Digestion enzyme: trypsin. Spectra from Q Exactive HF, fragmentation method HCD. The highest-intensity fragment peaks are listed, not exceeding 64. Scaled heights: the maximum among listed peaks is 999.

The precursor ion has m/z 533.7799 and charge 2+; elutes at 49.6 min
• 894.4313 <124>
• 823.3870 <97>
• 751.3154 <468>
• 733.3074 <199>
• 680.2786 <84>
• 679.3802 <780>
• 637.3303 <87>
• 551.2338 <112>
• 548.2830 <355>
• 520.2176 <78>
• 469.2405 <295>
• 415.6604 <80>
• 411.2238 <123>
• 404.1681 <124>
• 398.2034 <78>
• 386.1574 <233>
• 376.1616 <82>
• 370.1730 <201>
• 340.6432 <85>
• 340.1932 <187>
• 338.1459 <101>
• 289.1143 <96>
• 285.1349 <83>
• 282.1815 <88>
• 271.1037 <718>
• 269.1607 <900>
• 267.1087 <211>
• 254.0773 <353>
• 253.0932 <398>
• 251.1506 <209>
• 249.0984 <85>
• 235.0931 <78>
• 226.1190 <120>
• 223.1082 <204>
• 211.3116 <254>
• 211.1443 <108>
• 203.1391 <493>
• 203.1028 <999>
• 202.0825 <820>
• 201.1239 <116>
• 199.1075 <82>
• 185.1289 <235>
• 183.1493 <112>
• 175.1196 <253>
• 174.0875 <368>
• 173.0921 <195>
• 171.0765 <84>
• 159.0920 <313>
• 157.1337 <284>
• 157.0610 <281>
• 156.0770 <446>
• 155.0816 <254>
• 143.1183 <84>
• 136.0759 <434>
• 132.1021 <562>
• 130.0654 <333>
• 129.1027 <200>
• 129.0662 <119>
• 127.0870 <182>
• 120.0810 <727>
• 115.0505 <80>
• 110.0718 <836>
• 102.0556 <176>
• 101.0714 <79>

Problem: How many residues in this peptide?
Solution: 10 residues.

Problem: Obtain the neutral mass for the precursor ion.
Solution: Neutral mass: 1065.545 Da; formula: (m/z − 1.00728) × 2.

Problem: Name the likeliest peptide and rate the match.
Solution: NSSVPLAEHL (99%)

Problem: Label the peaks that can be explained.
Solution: 132.1021 [y1 +L], 269.1607 [y2 +H], 398.2034 [y3 +E], 469.2405 [y4 +A], 679.3802 [y6 +PL], 340.1932 [y6++], 202.0825 [b2 +NS], 289.1143 [b3 +S], 251.1506 [y2-H2O], 271.1037 [b3-H2O], 370.1730 [b4-H2O], 174.0875 [a2], 282.1815 [PLA internal], 338.1459 [AEH internal], 411.2238 [PLAE internal], 548.2830 [PLAEH internal], 102.0556 [immonium E], 110.0718 [immonium H]

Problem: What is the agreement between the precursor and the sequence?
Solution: m/z calculated: 533.7800. Resulting error: -0.2 ppm.

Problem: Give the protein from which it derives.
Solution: Uveal autoantigen with coiled-coil domains and ankyrin repeats (UACA, Q9BZF9), residues 1161 to 1170.